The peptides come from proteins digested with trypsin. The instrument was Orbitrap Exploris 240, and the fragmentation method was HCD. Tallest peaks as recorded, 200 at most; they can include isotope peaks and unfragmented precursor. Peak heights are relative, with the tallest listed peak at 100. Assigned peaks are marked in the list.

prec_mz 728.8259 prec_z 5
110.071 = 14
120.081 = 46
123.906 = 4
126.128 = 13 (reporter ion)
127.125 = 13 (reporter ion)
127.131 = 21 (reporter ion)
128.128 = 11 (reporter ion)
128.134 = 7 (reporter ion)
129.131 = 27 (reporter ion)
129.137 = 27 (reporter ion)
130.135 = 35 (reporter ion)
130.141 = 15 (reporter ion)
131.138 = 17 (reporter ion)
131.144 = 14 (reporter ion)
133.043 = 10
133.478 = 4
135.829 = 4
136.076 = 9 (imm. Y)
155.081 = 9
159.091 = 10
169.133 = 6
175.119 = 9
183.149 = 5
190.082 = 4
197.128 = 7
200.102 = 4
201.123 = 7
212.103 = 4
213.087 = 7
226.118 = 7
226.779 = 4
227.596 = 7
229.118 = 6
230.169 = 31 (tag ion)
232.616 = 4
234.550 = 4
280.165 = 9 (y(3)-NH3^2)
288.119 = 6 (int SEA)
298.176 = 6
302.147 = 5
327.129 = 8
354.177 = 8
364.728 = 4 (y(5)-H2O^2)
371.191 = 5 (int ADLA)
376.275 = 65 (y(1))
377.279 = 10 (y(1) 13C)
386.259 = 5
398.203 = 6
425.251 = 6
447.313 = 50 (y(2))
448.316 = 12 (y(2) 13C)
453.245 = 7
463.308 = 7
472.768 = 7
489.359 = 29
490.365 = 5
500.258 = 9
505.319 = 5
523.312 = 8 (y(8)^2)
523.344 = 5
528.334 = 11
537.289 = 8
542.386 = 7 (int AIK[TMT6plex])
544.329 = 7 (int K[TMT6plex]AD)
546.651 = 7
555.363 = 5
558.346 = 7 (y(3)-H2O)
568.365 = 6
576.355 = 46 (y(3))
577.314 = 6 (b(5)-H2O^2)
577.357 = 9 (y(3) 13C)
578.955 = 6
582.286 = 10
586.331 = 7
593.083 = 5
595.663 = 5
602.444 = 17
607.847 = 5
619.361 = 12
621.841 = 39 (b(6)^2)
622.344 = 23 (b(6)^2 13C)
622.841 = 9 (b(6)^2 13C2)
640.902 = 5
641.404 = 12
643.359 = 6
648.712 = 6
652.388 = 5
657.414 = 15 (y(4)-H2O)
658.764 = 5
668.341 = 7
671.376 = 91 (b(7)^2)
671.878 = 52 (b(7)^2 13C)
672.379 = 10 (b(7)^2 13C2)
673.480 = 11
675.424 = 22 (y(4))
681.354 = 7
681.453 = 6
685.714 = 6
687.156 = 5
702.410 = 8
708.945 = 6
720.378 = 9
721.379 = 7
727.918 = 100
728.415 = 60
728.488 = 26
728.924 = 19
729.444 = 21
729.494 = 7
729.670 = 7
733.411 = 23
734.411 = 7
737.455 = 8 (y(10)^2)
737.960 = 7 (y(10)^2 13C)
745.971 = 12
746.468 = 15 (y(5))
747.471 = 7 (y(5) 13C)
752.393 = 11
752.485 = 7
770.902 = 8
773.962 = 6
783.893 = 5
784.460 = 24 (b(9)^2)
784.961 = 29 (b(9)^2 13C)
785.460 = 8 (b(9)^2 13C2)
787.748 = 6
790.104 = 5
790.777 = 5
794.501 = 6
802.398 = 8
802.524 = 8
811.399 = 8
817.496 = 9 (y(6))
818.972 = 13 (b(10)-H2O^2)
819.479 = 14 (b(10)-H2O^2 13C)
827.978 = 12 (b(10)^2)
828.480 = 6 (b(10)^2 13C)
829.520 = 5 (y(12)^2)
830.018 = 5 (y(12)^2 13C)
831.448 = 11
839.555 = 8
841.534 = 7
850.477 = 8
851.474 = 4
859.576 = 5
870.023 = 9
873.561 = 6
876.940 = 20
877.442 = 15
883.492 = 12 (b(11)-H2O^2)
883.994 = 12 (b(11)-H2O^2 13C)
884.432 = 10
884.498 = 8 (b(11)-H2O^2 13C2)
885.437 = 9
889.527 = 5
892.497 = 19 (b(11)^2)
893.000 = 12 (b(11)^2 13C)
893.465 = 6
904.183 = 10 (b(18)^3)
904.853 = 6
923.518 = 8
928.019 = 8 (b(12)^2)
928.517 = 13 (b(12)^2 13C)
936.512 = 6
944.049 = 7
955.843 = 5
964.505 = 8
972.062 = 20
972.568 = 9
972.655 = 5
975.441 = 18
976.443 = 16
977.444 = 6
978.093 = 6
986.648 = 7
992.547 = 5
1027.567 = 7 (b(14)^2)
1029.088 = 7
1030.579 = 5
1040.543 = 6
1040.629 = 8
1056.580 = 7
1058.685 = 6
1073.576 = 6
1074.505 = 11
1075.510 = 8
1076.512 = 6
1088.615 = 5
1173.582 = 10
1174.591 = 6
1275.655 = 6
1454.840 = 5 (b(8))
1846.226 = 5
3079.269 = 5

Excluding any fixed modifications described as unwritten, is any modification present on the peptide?
Yes, the peptide is modified: a TMT 6/10/11-plex tag on the N-terminus, a TMT 6/10/11-plex tag on K2, a TMT 6/10/11-plex tag on K16 and a TMT 6/10/11-plex tag on K25.

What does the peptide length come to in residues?
Peptide length = 25 residues.

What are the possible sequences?
[TMT6plex]-YK[TMT6plex]EEYAVLISEAQAIK[TMT6plex]ADLAAVEAK[TMT6plex]
Certainty: confident, 99%
Likely interfering peptide: [TMT6plex]-NAIDDGC[Carbamidomethyl]VVPGAGAVEVALAEALIK[TMT6plex] (4+, m/z 728.41): 489.359 y(2); 528.334 b(3); 602.444 y(3); 643.359 b(4); 673.480 y(4); 802.524 y(5); 873.561 y(6); 975.441 b(7); 986.648 y(7); 1074.505 b(8); 1173.582 b(9)